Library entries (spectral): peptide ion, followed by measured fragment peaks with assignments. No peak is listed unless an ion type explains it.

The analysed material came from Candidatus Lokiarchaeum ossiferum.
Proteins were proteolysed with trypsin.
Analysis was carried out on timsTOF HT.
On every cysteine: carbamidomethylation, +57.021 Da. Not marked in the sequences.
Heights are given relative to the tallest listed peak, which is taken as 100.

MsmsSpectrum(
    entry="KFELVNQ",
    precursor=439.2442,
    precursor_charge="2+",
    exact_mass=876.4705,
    mz_values=[261.122, 276.171, 342.202, 387.200, 390.203, 405.211, 473.275, 489.267, 490.301, 501.271, 518.295, 589.373, 617.365, 714.376, 731.414],
    intensity_values=[8, 7, 5, 9, 9, 22, 7, 5, 19, 7, 100, 27, 62, 15, 19],
    label=["y2", "b2", "int(ELV)", "b3-H2O", "int(FEL)", "b3", "y4", "int(FELV)", "a4", "b4-NH3", "b4", "a5", "b5", "b6-NH3", "b6"]
)
Assignment confidence: probable, 90%

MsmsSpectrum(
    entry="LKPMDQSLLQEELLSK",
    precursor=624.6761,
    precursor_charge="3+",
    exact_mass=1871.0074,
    mz_values=[347.227, 391.694, 400.704, 414.725, 423.731, 448.239, 460.310, 471.762, 480.274, 513.786, 559.219, 577.808, 589.356, 672.300, 700.387, 713.365, 718.399, 782.391, 800.398, 815.930, 828.444, 829.432, 846.458, 895.474, 913.484, 959.541, 1026.564],
    intensity_values=[10, 9, 5, 9, 8, 7, 9, 9, 19, 11, 6, 5, 25, 11, 5, 8, 71, 16, 29, 28, 8, 22, 100, 11, 54, 45, 19],
    label=["y3", "b7-H2O++", "b7++", "y7-H2O++", "y7++", "b8-H2O++", "y4", "y8-NH3++", "y8++", "b9++", "int(PMDQS)", "b10++", "y5", "int(PMDQSL)", "y6-H2O", "b6", "y6", "b7-H2O", "b7", "y14++", "y7-H2O", "y7-NH3", "y7", "b8-H2O", "b8", "y8", "b9"]
)
Assignment confidence: secure, 99%

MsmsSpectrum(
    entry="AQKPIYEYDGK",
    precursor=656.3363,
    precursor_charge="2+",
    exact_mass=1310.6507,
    mz_values=[319.165, 482.224, 556.787, 611.259, 611.807, 647.823, 666.316, 774.332, 966.455, 984.465, 1112.555],
    intensity_values=[3, 3, 22, 3, 3, 4, 3, 11, 4, 100, 9],
    label=["y3", "y4", "y9++", "y5", "y10-H2O++", "precursor-NH3++", "int(PIYEY)", "y6", "y8-H2O", "y8", "y9"]
)
Assignment confidence: secure, 99%